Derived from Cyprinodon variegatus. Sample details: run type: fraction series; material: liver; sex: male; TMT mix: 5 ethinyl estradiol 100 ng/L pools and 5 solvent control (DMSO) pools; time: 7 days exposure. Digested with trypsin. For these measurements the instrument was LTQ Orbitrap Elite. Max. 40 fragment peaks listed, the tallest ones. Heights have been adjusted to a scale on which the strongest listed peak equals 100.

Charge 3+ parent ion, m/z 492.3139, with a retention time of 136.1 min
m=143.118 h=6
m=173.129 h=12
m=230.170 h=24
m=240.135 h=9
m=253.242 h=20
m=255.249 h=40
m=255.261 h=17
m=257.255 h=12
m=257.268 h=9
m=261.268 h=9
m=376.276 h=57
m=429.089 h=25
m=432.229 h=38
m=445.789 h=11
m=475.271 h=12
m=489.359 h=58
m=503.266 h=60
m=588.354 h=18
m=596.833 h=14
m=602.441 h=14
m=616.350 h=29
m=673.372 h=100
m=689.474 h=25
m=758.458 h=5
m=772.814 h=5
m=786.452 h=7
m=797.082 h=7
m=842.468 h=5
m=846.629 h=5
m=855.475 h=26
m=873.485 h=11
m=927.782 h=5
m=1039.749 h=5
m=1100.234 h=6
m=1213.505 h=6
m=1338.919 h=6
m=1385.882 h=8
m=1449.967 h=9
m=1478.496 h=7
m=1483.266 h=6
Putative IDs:
1. [+229.1629]-SDALGISLIK[+229.1629] [99%]
Mods: a TMT 6/10/11-plex tag on the N-terminus and a TMT 6/10/11-plex tag on K10 | Formula: C61[13C]8H121N13[15N]2O19 | Monoisotopic mass: 1473.9172 Da | Error: +1.8 ppm | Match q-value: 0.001 | Species: Cyprinodon variegatus
Fragment ions: 230.170 = tag ion, 376.276 = y1, 432.229 = b2, 475.271 = a3, 489.359 = y2, 503.266 = b3, 588.354 = a4, 602.441 = y3, 616.350 = b4, 673.372 = b5, 689.474 = y4, 758.458 = a6, 786.452 = b6, 855.475 = b7-H2O, 873.485 = b7